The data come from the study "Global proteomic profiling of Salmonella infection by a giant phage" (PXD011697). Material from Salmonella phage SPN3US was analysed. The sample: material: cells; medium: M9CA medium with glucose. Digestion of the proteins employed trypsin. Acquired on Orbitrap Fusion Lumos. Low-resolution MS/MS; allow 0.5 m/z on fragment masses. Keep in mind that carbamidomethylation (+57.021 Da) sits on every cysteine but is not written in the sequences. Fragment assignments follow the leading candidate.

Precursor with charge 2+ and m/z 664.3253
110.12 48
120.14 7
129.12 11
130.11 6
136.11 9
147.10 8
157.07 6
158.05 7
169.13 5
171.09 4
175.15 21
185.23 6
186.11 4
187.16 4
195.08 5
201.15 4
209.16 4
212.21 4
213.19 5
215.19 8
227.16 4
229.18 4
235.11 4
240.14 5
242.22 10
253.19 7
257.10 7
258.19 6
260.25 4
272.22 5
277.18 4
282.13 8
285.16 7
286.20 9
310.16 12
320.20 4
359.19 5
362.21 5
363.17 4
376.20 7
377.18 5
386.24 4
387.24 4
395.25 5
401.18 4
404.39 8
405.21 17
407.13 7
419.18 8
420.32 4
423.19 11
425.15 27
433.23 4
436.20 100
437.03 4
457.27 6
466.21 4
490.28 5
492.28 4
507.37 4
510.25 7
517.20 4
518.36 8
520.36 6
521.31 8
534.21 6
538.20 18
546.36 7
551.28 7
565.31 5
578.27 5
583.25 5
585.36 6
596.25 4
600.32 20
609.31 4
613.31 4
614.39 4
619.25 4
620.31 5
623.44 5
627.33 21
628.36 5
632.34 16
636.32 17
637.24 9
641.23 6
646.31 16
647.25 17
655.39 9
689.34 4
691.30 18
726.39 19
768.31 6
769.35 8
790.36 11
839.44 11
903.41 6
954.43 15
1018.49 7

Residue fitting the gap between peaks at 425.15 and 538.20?
The separation is 113.05, consistent with leucine or isoleucine (L/I) at residue mass 113.08.

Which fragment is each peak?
[(110.12, "immonium H"), (157.07, "y1-H2O"), (158.05, "y1-NH3"), (175.15, "y1"), (282.13, "a3"), (310.16, "b3"), (404.39, "b8^2"), (407.13, "b4-H2O"), (425.15, "b4"), (510.25, "a5"), (521.31, "y4"), (538.20, "b5"), (609.31, "a6"), (619.25, "b6-H2O"), (655.39, "p-H2O^2"), (691.30, "y6"), (790.36, "y7"), (903.41, "y8"), (1018.49, "y9")]

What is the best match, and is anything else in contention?
DGHDIVGIAQM(ox)R
Confidence: 99%
Runners-up: nothing close

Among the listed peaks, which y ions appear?
y1, y4, y6, y7, y8 and y9.

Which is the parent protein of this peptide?
Putative GCN5-related N-acetyltransferase (SPN3US_0104, G5DEJ7), residues 202 to 213.

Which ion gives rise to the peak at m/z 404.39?
For m/z 404.39, the assignment is b8^2: the first 8 residues (DGHDIVGI), charge 2+.